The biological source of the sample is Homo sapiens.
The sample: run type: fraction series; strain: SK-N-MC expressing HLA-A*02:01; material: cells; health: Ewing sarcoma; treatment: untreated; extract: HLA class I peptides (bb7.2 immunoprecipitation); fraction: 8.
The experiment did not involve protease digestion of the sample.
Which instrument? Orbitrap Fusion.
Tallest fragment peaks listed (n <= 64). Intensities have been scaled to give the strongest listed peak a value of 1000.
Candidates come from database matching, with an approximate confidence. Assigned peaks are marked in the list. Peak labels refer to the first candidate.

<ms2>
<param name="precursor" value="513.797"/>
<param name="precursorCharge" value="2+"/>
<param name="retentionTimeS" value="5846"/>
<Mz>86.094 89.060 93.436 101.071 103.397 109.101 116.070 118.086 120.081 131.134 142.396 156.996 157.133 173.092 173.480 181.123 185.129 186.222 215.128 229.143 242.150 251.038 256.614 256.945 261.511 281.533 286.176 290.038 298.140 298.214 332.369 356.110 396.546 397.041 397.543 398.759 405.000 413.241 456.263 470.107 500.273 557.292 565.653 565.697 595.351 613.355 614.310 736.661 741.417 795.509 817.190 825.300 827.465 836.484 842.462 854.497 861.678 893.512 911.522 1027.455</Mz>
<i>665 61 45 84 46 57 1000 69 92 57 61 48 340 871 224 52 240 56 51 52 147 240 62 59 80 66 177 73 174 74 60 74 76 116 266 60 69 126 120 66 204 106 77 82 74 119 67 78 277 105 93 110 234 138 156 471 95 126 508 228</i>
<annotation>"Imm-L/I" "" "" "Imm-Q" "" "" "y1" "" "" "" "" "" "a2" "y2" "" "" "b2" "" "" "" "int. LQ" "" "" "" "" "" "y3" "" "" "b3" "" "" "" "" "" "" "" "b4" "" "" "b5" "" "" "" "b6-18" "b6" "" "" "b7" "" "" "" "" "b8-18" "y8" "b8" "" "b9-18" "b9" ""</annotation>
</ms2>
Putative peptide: ALLDSLQLGP (99%)
Modifications: none
Formula: C46H79N11O15
Explained intensity: 60%
Bond coverage: 8 of 9
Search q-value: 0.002
Protein: Neutral alpha-glucosidase AB (GANAB, Q14697)
Position in protein: 62-71
Neutral mass: 1025.579 Da
Order taken from the database: A1-L2